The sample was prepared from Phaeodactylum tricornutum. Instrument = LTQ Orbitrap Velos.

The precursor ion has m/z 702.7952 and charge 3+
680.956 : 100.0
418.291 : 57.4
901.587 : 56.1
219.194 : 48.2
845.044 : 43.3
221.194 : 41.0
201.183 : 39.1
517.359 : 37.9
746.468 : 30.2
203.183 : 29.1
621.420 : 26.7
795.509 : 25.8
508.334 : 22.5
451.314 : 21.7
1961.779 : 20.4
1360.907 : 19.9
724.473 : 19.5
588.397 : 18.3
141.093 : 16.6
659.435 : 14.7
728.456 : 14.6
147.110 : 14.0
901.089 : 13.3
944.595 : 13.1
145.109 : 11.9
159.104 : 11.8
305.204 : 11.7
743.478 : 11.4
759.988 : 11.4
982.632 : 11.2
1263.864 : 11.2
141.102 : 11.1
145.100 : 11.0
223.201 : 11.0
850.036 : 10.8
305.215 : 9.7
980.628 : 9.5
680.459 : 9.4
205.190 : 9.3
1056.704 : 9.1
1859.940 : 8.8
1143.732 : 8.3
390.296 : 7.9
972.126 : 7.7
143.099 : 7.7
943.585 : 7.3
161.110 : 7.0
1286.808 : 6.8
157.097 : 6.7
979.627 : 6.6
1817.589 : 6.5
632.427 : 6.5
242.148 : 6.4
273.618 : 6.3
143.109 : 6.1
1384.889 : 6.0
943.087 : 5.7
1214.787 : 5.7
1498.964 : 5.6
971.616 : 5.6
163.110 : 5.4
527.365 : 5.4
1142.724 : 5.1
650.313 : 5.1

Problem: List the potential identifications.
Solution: (+304.21)-IVAASPPLK(+304.21)LGK(+304.21) (high, 99%)

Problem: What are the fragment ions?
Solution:
ion	m/z
internal VAA	242.148
cleaved tag	305.215
a1	390.296
b1	418.291
y1	451.314
y2	508.334
b2	517.359
y4++	527.365
b3	588.397
y3	621.420
y6++	632.427
b4	659.435
y7++	680.956
y8++	724.473
b5-H2O	728.456
b9++	743.478
b5	746.468
y9++	759.988
y10++	795.509
y11++	845.044
y6	1263.864
y7	1360.907

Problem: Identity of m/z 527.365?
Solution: At m/z 527.365 the ion is y4++, which denotes the last 4 residues (KLGK), charge 2+.

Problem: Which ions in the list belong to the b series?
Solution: b1, b2, b3, b4, b5 and b9.